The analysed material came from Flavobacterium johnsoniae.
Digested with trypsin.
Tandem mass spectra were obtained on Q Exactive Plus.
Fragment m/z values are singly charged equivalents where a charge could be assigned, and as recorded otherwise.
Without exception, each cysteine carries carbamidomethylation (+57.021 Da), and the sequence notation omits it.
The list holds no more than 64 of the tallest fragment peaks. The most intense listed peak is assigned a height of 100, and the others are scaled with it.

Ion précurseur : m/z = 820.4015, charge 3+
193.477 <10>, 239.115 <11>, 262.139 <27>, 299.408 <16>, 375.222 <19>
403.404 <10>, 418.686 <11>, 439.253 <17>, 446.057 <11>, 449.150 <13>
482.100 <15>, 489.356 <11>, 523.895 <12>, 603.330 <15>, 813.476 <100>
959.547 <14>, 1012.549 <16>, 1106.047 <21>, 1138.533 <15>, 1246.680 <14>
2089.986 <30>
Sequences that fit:
* AIWDM(ox)INDTHSFAQPLLDIDK, probability 85%
Molecular formula: C110H167N27O35S; Precursor mass error: -0.5 ppm; Source protein: S1/P1 Nuclease (SAMN05444388_110104, A0A1M5SRC4); Neutral mass: 2458.183 Da; Residues whose order the peaks leave open: A1-H10, S11-F12, A13-Q14, P15-L16, L17-D18, D20-K21
Interpreted peaks:
813.476  y7
262.139  y2
375.222  y3
439.253  internal-PLLD
1012.549  y9
603.330  y5
1246.680  y11
449.150  internal-WDM(ox)
239.115  internal-TH